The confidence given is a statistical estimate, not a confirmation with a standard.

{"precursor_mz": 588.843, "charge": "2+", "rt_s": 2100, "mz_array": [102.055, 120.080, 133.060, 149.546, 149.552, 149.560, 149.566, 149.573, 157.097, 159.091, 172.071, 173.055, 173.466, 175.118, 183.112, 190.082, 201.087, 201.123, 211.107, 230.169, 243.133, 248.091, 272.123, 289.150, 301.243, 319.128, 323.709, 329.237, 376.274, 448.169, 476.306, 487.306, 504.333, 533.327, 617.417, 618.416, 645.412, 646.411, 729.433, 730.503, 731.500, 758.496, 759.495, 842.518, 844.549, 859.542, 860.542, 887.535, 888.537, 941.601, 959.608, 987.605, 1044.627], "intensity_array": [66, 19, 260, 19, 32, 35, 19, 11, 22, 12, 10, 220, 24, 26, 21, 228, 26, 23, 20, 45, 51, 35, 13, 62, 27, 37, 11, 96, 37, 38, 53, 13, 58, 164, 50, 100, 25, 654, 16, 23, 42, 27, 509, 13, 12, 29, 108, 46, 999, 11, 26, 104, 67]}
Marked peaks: 133.060 [y1 +N]; 190.082 [y2 +G]; 289.150 [y3 +V]; 329.237 [b1 +[TMT6plex]-V]; 476.306 [b2 +F]; 533.327 [b3 +G]; 646.411 [b4 +L]; 759.495 [b5 +L]; 888.537 [b6 +E]; 987.605 [b7 +V]; 1044.627 [b8 +G]; 172.071 [y2-18]; 173.055 [y2-17]; 272.123 [y3-17]; 301.243 [a1]; 618.416 [a4]; 731.500 [a5]; 860.542 [a6]; 959.608 [a7]; 157.097 [int. VG]; 243.133 [int. LE]; 102.055 [imm. E]; 120.080 [imm. F]; 230.169 [whole tag]
Likeliest peptide: [TMT6plex]-VFGLLEVGN, 99%
Elemental formula: C52[13C]4H90N11[15N]O15; Calculated mass: 1175.6753 Da; Explained intensity: 84%; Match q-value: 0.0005; Measured neutral mass: 1175.671 Da; Stretches of unproven order: none

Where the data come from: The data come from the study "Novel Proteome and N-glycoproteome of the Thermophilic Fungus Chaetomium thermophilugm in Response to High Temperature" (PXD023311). Sample organism: Thermochaetoides thermophila. Cleaved with trypsin. The measurements used Q Exactive Plus as the mass spectrometer and HCD for fragmentation.